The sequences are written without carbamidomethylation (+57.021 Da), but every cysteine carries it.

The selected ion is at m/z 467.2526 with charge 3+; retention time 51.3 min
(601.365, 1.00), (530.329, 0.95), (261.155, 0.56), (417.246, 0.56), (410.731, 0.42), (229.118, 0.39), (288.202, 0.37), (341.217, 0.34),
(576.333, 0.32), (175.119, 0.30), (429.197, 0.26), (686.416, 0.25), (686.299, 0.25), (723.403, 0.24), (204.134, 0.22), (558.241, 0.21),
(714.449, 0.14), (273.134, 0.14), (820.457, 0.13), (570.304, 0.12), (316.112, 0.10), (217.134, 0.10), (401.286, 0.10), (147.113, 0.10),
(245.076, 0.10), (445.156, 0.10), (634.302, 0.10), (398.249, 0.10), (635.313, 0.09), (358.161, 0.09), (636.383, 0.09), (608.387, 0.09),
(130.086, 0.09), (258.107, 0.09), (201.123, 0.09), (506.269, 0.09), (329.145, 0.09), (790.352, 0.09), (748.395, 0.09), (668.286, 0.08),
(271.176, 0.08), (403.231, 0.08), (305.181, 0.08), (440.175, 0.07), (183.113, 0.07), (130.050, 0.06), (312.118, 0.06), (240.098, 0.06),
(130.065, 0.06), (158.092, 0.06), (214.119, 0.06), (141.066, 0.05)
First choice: LDEAEQLALK(fo)GGK
Match confidence: 0.45
Other candidates: LDEAEQIALK(fo)GGK (prob. 0.45)
Leucine and isoleucine cannot be told apart here.
Assigned peaks (first sequence):
ion	m/z
y1-NH3	130.086
y1	147.113
a2	201.123
y2	204.134
int K(fo)G	214.119
b2	229.118
int EQ-H2O	240.098
int DE	245.076
int EQ	258.107
y3	261.155
int DEA	316.112
int AEQ	329.145
int ALK(fo)	341.217
b3	358.161
y4	417.246
b4	429.197
int DEAE	445.156
y5	530.329
b5	558.241
b10^2	570.304
y6	601.365
y12-NH3^2	635.313
b6-H2O	668.286
b6	686.299
y7	714.449

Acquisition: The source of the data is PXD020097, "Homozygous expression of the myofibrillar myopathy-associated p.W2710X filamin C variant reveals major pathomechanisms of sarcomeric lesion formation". The sample was taken from Mus musculus. Experimental condition: material: soleus muscle fiber sarcoplasm, laser-microdissected; extract: tryptic digest. enzyme=trypsin. Data were collected on Q Exactive.